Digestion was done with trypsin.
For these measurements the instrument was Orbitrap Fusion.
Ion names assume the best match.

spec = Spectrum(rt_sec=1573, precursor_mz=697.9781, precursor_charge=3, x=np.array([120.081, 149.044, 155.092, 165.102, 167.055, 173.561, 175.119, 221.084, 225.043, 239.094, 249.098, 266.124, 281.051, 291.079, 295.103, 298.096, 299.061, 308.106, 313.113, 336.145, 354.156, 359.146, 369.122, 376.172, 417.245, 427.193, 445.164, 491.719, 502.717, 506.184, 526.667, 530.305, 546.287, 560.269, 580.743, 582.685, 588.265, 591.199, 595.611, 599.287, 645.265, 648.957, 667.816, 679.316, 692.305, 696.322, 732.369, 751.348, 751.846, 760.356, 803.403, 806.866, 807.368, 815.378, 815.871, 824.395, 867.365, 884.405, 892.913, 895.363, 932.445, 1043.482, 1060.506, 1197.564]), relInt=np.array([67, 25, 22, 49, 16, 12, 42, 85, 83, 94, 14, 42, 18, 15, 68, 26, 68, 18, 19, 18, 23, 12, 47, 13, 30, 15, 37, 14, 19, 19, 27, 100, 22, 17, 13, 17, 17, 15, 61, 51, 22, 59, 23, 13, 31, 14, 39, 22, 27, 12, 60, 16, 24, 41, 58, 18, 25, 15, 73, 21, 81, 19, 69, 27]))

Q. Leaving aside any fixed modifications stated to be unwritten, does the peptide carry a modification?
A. Yes, it is modified: carbamidomethylation on C2.

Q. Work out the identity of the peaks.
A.
- 175.119: y1
- 417.245: y3
- 546.287: y4
- 732.369: y5
- 803.403: y6
- 932.445: y7
- 1060.506: y8
- 1197.564: y9
- 599.287: y9++
- 667.816: y10++
- 696.322: y11++
- 760.356: y12++
- 892.913: y14++
- 595.611: y14+++
- 648.957: y15+++
- 308.106: b2
- 445.164: b3
- 895.363: b7
- 580.743: b9++
- 645.265: b10++
- 1043.482: y8-NH3
- 751.348: y12-H2O++
- 751.846: y12-NH3++
- 815.378: y13-H2O++
- 815.871: y13-NH3++
- 884.405: y14-NH3++
- 867.365: a7
- 692.305: precursor-NH3+++
- 266.124: int. HQ
- 298.096: int. C(cam)H
- 120.081: Imm-F

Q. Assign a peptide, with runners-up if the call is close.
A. FC(cam)HQQGHHQEAWEIER (0.99)